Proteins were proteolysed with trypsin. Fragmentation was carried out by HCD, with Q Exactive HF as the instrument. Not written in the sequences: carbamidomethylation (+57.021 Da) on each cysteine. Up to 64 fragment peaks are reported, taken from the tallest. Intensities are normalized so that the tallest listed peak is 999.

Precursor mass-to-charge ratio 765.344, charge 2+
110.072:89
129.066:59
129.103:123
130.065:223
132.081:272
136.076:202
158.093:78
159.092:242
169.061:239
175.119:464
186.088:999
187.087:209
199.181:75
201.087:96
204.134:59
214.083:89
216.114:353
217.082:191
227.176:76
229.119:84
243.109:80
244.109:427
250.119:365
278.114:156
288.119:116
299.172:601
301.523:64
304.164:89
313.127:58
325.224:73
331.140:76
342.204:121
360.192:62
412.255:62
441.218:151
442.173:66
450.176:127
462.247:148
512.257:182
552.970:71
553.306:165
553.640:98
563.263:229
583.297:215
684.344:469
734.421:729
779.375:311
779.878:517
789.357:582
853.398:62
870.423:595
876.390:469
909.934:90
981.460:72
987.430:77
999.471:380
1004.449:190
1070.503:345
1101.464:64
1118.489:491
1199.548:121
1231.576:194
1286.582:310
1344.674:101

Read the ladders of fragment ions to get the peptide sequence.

Neutral precursor mass: 1528.673 Da, from m/z 765.344 at charge 2+.

y series, read from the C-terminus, starting from water plus a proton (19.018):
y1 175.119: +156.101 = R
y2 304.164: +129.045 = E
y3 441.218: +137.054 = H
y4 512.257: +71.039 = A
y5 583.297: +71.040 = A
y6 684.344: +101.047 = T
y7 870.423: +186.079 = W
y8 999.471: +129.048 = E
y9 1070.503: +71.032 = A
y10 1199.548: +129.045 = E
y11 1286.582: +87.034 = S
From the last y ion up to MH+: 243.10 = possibly D + Q, or E + N, or G + W (order not shown)

b series from the N-terminal end, starting value H+ (1.007):
b2 244.109: +243.102 = possibly D + Q, or E + N, or G + W (order not shown)
b3 331.140: +87.031 = S

Reading, N- to C-terminus: (243.102 Da)SEAEWTAAHER (unresolved stretches are given as masses).

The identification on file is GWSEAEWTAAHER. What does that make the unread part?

The gap of 243.102 is GW, calculated 243.101.
Whole peptide: calculated 1528.670 Da, measured 1528.673.

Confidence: almost certain
Explained peaks: {"immonium H": 110.072, "y1-NH3": 158.093, "immonium W": 159.092, "y1": 175.119, "a2": 216.114, "b2": 244.109, "internal SEA": 288.119, "y2": 304.164, "b3-H2O": 313.127, "b3": 331.140, "y3": 441.218, "b4-H2O": 442.173, "y4": 512.257, "y5": 583.297, "y6": 684.344, "y7-NH3": 853.398, "y7": 870.423, "y8-H2O": 981.460, "y8": 999.471, "y9": 1070.503, "y10": 1199.548, "y11": 1286.582}
Probably co-isolated: GQLLNQSPELRDC (2+), giving b2 186.088, b3 299.172, b4 412.255, y3 450.176, y4 563.263, y6 789.357, y7 876.390, y8 1004.449, y9 1118.489, y10 1231.576